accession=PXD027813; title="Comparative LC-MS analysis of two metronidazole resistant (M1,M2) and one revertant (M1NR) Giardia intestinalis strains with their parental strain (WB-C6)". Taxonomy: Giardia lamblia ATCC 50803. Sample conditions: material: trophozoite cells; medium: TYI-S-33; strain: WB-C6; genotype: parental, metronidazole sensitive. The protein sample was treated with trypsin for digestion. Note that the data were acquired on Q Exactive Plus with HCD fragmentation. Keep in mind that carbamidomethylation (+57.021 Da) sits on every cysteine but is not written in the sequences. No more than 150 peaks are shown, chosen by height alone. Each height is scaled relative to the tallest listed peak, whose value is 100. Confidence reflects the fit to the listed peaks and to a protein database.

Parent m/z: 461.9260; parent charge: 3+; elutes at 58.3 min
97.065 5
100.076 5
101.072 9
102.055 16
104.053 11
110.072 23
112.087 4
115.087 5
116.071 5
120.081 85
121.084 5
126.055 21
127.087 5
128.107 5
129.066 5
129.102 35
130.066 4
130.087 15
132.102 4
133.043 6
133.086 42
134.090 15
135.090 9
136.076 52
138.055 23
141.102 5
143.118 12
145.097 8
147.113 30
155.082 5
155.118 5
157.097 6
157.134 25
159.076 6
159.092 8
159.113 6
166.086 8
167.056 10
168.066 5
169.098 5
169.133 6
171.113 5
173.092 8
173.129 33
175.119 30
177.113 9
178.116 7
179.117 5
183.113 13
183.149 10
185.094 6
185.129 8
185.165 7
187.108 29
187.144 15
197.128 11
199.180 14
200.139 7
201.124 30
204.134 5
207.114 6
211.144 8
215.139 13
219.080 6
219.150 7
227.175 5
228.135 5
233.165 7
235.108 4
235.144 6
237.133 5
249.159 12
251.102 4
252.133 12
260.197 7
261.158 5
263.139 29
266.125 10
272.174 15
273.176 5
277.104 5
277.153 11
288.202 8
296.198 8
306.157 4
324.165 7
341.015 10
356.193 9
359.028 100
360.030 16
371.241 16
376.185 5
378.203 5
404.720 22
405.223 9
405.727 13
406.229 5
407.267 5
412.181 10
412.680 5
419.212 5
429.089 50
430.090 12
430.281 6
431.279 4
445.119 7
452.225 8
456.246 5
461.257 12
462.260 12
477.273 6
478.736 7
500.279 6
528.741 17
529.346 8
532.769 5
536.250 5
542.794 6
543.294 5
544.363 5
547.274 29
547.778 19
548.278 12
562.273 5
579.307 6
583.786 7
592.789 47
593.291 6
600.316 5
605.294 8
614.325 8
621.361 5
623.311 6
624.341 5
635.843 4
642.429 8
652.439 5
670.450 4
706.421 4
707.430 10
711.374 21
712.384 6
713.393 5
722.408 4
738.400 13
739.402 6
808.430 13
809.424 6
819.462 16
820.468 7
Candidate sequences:
  VTIYVPPNEPVR [0.99]
Chemical formula: C64H102N16O18 | Calculated mass: 1382.7558 Da | Precursor mass error: +0.3 ppm | Backbone bonds with an ion: 8 of 11 | Protein match: Chaperone protein DnaJ subfamily A (GL50803_009808, A8BQU9) | Taxon: Giardia intestinalis
Fragment assignments:
175.119 y1
371.241 y3
500.279 y4
614.325 y5
711.374 y6
356.193 y6^2+
808.430 y7
404.720 y7^2+
201.124 b2
477.273 b4
183.113 b2-18
296.198 b3-18
173.129 a2
456.246 prec-17^3+
102.055 E immonium
112.087 R-17 immonium
136.076 Y immonium
405.223 y7^2+ 13C
712.384 y6 13C
713.393 y6 13C2